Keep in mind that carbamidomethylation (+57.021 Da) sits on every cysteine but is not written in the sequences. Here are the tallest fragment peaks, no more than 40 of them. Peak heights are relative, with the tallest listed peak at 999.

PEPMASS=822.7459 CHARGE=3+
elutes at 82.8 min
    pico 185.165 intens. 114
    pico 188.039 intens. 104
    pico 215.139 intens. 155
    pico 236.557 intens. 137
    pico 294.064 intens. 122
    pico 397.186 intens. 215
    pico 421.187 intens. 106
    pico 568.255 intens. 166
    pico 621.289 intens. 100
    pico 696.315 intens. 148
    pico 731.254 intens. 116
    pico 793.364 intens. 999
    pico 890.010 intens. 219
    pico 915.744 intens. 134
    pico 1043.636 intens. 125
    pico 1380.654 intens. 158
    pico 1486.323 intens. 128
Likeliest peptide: VLDSLFPSVQGGTVCIPGAFGCGK (low)
Observed mass: 2465.216 Da
Peak identities:
y4	421.187
y5	568.255
y7	696.315
y8	793.364
y8^2	397.186
y14	1380.654
a2	185.165

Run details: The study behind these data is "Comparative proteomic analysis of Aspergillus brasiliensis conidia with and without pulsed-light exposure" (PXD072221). Sample from Aspergillus brasiliensis CBS 101740. The digesting enzyme was trypsin. The mass spectrometer used for acquisition was Q Exactive HF.